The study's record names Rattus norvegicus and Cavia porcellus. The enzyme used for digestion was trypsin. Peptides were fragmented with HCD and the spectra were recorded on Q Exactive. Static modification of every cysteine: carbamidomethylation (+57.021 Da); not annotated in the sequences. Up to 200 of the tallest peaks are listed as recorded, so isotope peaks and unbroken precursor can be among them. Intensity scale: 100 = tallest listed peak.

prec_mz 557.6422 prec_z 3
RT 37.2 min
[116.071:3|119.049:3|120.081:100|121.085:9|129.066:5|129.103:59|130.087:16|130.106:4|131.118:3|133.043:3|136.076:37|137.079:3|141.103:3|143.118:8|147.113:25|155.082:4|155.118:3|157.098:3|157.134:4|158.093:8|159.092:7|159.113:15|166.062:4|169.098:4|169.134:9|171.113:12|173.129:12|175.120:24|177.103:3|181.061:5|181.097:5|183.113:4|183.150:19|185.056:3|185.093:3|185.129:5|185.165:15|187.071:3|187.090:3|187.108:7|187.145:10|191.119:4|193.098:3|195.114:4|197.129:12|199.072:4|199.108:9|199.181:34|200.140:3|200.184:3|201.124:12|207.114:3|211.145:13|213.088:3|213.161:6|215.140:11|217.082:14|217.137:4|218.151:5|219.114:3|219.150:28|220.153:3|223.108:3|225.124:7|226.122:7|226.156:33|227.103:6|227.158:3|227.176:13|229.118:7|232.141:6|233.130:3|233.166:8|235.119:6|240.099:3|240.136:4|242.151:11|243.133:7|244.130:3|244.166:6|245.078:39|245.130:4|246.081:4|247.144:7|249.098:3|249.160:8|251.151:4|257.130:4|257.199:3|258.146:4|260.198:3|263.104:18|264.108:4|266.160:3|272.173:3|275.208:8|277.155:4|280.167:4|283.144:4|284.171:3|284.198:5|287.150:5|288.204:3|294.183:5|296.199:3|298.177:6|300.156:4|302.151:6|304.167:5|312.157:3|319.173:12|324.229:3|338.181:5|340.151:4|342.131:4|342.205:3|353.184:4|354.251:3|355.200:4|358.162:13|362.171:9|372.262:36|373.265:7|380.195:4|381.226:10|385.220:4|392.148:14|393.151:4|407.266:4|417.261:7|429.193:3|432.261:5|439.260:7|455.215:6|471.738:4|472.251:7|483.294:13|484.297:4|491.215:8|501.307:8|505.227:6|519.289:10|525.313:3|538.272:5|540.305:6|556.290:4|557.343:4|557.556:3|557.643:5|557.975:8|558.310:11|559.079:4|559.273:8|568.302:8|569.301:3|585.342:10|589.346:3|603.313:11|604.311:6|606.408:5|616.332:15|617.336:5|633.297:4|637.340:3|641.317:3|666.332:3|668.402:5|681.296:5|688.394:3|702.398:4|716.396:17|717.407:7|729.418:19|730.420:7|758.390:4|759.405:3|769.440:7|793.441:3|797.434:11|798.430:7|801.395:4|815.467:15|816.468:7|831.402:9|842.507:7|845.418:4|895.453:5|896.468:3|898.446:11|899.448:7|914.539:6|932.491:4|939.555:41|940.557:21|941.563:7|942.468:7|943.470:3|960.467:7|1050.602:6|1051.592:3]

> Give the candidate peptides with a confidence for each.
{"VFDELQPLIDEPKK": "99%"}

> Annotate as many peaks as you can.
mz,ion
120.081,F immonium
121.085,F immonium M+1
129.103,y1-H2O
130.087,y1-NH3
130.106,y1-H2O M+1
147.113,y1
219.150,a2
220.153,a2 M+1
242.151,y4-H2O++
247.144,b2
257.199,y2-H2O
275.208,y2
300.156,y5-NH3++
324.229,int. PLI
340.151,int. DEL-H2O
342.131,int. DEP
342.205,int. LID
354.251,y3-H2O
355.200,int. EPK
358.162,int. DEL
362.171,b3
372.262,y3
373.265,y3 M+1
392.148,int. FDE
393.151,int. FDE M+1
439.260,int. PLID
455.215,int. IDEP
483.294,y4-H2O
484.297,y4-H2O M+1
491.215,b4
501.307,y4
505.227,int. FDEL
557.643,prec+++
557.975,prec+++ M+1
558.310,prec+++ M+2
568.302,int. PLIDE
569.301,int. PLIDE M+1
616.332,y5
617.336,y5 M+1
729.418,y6
730.420,y6 M+1
842.507,y7
939.555,y8
940.557,y8 M+1
941.563,y8 M+2